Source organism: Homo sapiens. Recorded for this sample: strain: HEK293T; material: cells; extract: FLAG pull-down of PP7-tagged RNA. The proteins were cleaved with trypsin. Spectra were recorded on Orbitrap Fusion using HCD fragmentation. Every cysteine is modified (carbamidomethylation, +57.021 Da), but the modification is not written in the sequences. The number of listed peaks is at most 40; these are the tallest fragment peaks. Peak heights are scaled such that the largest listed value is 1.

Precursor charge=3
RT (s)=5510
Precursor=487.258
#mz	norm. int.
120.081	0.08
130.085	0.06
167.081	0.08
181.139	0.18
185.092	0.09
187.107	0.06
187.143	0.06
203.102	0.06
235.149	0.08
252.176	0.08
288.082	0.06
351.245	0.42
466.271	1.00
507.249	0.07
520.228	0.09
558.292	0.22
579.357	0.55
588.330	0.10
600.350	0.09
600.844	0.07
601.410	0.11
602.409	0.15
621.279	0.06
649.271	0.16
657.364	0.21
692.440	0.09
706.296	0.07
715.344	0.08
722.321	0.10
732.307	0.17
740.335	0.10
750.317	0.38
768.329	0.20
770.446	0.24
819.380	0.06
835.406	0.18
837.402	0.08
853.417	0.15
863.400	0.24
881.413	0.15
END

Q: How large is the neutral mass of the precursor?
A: Computed: 1458.752 Da. Method: (m/z − 1.00728) × 3.

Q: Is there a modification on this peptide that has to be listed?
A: Yes, the peptide has a heavy SILAC label on R4 and a heavy SILAC label on R12.

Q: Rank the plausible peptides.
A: EMDR(+6.02)ETLIDVAR(+6.02) (prob. 0.99)

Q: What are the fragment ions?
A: 466.271 is y4, 579.357 is y5, 351.245 is y3, 750.317 is b6-H2O, 863.400 is b7-H2O, 768.329 is b6, 181.139 is y1, 649.271 is b5-H2O, 881.413 is b7, 853.417 is a7, 740.335 is a6, 692.440 is y6, 520.228 is b4-H2O, 252.176 is y2, 235.149 is y2-NH3

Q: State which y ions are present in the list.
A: y1, y2, y3, y4, y5 and y6.

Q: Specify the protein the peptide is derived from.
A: T-complex protein 1 subunit zeta (CCT6A, P40227), residues 142 to 153.

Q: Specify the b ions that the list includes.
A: b6 and b7.

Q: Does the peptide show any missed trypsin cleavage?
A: No missed sites.